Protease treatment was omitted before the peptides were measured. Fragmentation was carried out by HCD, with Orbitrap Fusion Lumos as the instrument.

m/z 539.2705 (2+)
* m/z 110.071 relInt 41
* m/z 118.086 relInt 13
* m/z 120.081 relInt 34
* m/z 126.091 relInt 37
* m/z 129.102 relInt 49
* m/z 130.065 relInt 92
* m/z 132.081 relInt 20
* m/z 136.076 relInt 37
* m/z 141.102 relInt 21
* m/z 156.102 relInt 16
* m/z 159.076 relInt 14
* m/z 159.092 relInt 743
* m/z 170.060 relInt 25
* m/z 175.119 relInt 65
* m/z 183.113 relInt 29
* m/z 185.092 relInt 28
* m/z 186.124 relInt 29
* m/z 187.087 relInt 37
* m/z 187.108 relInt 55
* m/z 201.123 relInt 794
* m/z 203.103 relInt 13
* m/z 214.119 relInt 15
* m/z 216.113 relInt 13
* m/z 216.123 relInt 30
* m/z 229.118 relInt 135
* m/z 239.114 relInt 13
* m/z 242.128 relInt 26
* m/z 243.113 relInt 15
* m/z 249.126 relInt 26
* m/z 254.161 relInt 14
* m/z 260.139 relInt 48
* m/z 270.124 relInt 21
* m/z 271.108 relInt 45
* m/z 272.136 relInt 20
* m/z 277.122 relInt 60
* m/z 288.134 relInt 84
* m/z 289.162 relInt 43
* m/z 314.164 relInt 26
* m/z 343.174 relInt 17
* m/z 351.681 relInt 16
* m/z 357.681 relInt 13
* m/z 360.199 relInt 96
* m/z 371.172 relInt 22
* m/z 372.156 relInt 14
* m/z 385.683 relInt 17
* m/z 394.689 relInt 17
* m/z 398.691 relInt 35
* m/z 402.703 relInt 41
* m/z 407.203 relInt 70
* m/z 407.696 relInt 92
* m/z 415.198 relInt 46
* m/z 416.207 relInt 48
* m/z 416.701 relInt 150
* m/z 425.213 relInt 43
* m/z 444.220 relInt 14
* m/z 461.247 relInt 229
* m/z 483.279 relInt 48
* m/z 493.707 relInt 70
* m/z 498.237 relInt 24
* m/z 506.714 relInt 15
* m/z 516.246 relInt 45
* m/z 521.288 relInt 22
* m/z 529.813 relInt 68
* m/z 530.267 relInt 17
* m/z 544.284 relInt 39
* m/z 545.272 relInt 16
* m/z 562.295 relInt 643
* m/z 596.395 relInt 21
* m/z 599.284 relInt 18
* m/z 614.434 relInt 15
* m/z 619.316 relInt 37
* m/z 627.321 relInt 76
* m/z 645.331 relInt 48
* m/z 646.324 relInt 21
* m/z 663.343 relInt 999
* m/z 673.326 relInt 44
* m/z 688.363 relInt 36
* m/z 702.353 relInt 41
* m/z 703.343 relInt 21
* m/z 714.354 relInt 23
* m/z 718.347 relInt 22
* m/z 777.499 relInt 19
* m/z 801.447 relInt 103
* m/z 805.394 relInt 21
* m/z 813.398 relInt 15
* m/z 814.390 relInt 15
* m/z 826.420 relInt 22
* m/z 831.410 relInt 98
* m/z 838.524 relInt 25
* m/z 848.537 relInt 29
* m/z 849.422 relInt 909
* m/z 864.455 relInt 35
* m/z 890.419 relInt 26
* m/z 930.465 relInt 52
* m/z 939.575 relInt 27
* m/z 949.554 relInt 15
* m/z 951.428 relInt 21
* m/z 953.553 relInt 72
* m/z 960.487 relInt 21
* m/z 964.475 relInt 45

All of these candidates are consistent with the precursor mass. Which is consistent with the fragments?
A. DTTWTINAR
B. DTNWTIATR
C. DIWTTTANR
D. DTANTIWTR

DIWTTTANR, listed as C. Matched b and y ions by option: 3 for A, 1 for B, 12 for C and 1 for D.

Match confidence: very strong, 99%
Ions assigned:
m/z 663.343: y6
m/z 849.422: y7
m/z 201.123: a2
m/z 159.092: imm. W
m/z 562.295: y5
m/z 461.247: y4
m/z 416.701: y7-NH3²⁺
m/z 229.118: b2
m/z 831.410: y7-H2O
m/z 360.199: y3
m/z 288.134: int WT
m/z 175.119: y1
m/z 260.139: int WT-CO
m/z 416.207: y7-H2O²⁺
m/z 645.331: y6-H2O
m/z 415.198: b3
m/z 516.246: b4
m/z 289.162: y2
m/z 425.213: y7²⁺
m/z 544.284: y5-H2O
m/z 185.092: int TT-H2O
m/z 498.237: b4-H2O
m/z 718.347: b6
m/z 270.124: int WT-H2O
m/z 272.136: y2-NH3
m/z 599.284: b5-H2O
m/z 343.174: y3-NH3
m/z 530.267: p-H2O²⁺
m/z 545.272: y5-NH3
m/z 444.220: y4-NH3
m/z 203.103: int TT